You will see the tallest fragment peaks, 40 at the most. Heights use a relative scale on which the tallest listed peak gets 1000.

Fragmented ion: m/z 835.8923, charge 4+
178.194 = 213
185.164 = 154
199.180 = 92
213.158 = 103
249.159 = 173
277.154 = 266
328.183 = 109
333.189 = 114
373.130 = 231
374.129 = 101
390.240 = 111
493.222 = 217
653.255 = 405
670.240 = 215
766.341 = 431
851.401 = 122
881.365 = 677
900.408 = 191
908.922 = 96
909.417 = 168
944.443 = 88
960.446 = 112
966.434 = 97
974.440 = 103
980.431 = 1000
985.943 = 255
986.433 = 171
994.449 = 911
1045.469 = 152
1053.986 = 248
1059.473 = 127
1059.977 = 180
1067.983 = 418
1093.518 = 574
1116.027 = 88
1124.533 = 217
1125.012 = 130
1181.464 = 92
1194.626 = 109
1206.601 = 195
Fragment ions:
| m/z | ion |
|---|---|
| 333.189 | y2 |
| 493.222 | y3 |
| 653.255 | y4 |
| 766.341 | y5 |
| 881.365 | y6 |
| 980.431 | y7 |
| 1093.518 | y8 |
| 1206.601 | y9 |
| 966.434 | y15 2+ |
| 851.401 | b14 2+ |
| 908.922 | b15 2+ |
| 994.449 | b17 2+ |
| 1067.983 | b18 2+ |
| 1124.533 | b19 2+ |
| 900.408 | b15-NH3 2+ |
| 985.943 | b17-NH3 2+ |
| 1059.473 | b18-NH3 2+ |
| 1116.027 | b19-NH3 2+ |
| 185.164 | int(IV-CO) |
| 213.158 | int(IV) |
| 909.417 | b15 2+ 13C |
| 1059.977 | b18-NH3 2+ 13C |
Leading candidate: TSPFNLFHHINTYEDNGFLIVDLC[+57.0215]C[+57.0215]WK, almost certain, 99%
Formula: C153H218N38O43S2
Species: Homo sapiens
Measured neutral mass: 3339.540 Da

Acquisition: The sample material stems from Homo sapiens. Peptides were generated by digestion with trypsin. Note that the instrument was Orbitrap Fusion Lumos.